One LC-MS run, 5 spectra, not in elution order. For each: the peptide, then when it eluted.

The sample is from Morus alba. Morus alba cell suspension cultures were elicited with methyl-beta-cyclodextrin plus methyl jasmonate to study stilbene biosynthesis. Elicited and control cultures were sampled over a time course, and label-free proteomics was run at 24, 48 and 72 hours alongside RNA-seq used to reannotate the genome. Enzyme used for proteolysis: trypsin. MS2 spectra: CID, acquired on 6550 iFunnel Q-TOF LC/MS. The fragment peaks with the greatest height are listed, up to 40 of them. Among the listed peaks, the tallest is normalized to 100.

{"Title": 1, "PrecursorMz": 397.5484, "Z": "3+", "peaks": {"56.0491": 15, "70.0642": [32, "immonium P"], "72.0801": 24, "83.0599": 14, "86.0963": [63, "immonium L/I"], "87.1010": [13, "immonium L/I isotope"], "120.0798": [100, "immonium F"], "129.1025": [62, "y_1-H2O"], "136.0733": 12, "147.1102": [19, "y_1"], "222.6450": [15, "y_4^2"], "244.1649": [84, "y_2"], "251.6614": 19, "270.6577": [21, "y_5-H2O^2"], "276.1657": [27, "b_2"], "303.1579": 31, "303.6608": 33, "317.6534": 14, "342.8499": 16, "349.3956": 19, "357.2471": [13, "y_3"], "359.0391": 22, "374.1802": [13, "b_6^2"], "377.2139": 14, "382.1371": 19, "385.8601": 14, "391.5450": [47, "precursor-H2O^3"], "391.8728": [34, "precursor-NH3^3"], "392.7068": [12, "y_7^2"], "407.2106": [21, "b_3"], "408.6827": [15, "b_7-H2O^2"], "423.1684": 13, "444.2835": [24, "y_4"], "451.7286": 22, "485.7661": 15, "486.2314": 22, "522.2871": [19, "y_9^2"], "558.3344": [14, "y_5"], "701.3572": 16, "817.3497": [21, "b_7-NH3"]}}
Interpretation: FKMPENSIPK (very strong)
Retention time: 39.6 min

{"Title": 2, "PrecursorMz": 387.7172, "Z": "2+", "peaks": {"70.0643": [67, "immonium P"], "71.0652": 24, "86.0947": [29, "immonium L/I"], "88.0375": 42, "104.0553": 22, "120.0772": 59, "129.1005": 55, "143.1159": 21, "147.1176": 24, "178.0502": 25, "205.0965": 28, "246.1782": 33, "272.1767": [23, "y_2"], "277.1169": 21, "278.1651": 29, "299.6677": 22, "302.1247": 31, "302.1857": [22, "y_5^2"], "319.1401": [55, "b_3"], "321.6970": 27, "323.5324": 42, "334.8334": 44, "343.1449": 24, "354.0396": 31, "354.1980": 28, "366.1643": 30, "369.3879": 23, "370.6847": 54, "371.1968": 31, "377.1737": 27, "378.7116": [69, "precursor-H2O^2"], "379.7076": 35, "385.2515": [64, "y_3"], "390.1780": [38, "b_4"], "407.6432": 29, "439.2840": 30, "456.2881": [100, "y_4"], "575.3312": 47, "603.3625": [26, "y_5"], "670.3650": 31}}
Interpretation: NGFALPR (strong)
Retention time: 40.0 min

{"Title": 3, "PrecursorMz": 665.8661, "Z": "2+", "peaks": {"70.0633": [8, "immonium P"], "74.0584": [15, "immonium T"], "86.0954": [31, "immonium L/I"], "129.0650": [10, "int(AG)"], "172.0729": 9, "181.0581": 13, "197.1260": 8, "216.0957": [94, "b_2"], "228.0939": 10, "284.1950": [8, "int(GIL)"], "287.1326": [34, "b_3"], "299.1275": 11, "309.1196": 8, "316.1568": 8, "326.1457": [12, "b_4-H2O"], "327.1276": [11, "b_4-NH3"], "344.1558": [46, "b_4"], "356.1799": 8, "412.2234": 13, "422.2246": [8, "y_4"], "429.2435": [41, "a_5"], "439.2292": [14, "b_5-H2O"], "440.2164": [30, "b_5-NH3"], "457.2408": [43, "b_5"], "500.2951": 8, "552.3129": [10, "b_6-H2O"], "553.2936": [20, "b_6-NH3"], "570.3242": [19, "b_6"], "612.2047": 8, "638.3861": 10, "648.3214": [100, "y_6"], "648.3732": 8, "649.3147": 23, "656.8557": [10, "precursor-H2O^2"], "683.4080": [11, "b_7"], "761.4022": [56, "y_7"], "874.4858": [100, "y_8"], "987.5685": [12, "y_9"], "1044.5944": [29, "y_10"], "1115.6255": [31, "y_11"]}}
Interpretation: TNAGILLPESSTK (very strong)
Retention time: 44.7 min

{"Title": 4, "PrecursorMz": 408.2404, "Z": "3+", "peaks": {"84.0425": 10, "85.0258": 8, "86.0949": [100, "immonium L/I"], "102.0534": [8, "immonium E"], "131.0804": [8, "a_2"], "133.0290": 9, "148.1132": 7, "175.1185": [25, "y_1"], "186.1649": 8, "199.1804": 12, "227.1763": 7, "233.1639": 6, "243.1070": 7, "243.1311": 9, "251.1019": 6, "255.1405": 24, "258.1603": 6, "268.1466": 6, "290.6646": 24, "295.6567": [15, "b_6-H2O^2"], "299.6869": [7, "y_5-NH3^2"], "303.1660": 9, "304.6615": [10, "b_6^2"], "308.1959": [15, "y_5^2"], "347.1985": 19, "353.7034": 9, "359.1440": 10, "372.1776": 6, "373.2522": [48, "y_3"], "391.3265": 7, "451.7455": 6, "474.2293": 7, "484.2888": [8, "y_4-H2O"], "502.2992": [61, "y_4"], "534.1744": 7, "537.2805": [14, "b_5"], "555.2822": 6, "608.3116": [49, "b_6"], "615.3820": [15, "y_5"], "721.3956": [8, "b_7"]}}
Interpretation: SAHQLAIEVVR (strong)
Retention time: 39.8 min

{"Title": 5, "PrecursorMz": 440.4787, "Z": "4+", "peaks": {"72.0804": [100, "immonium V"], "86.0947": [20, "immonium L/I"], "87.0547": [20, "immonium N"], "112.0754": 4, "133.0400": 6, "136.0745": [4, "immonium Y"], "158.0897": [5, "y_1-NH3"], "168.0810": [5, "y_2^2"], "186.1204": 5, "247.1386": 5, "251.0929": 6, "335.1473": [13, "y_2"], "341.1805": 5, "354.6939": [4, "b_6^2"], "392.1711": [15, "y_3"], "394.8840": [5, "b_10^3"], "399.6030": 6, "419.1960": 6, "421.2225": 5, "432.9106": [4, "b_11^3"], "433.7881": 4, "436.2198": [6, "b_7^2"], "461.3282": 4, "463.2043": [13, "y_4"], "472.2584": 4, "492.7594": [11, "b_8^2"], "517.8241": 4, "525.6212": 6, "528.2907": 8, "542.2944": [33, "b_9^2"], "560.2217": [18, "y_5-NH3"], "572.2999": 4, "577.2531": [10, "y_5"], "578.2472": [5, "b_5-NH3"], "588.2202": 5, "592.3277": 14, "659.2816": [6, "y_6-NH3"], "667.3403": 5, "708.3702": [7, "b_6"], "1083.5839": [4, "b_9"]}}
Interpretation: VKDDHIYLVVNAGC[+57.0215]R (very strong)
Retention time: 43.0 min